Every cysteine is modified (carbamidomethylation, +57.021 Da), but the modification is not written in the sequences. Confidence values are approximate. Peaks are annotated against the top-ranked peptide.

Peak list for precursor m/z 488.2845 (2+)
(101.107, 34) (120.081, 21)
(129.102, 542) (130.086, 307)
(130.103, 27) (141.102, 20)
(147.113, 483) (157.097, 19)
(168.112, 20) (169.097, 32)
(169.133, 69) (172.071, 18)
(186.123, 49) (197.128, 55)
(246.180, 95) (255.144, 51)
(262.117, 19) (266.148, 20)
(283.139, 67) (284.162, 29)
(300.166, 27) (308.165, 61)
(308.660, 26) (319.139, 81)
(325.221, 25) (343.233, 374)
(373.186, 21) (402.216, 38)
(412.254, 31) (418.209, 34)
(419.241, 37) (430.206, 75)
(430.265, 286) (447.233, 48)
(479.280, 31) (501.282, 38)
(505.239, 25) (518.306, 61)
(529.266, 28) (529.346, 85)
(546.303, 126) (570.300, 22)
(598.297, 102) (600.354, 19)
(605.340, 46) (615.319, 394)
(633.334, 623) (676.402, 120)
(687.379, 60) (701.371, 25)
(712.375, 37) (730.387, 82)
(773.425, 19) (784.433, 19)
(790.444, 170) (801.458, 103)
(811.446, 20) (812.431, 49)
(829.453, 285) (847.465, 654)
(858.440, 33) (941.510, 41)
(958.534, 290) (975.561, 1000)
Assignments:
  147.113 y(1)+ +K
  246.180 y(2)+ +V
  343.233 y(3)+ +P
  430.265 y(4)+ +S
  676.402 y(6)+ +FV
  790.444 y(7)+ +N
  847.465 y(8)+ +G
  186.123 b(2)+ +KG
  300.166 b(3)+ +N
  447.233 b(4)+ +F
  546.303 b(5)+ +V
  633.334 b(6)+ +S
  730.387 b(7)+ +P
  829.453 b(8)+ +V
  129.102 y(1)-H2O+
  130.086 y(1)-NH3+
  325.221 y(3)-H2O+
  412.254 y(4)-H2O+
  773.425 y(7)-NH3+
  168.112 b(2)-H2O+
  169.097 b(2)-NH3+
  283.139 b(3)-NH3+
  430.206 b(4)-NH3+
  615.319 b(6)-H2O+
  308.165 b(6)-H2O++
  308.660 b(6)-NH3++
  712.375 b(7)-H2O+
  811.446 b(8)-H2O+
  812.431 b(8)-NH3+
  101.107 a(1)+
  419.241 a(4)+
  518.306 a(5)+
  605.340 a(6)+
  801.458 a(8)+
  479.280 precursor-H2O++
  975.561 precursor+
  169.133 int(PV-CO)
  172.071 int(GN)
  197.128 int(PV)
  262.117 int(NF)
  266.148 int(VSP-H2O)
  284.162 int(VSP)
  319.139 int(GNF)
  418.209 int(GNFV)
  120.081 F immonium
Candidate sequences:
1) KGNFVSPVK, 0.99
Calculated monoisotopic mass: 974.5549 Da
Bonds covered: 8 of 8
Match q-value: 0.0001
Precursor neutral mass: 974.554 Da
Stretches of unproven order: none

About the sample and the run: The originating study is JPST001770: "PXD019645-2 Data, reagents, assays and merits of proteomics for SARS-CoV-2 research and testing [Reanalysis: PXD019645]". The proteins underwent trypsin digestion. Mass spectrometer used: Orbitrap Fusion Lumos.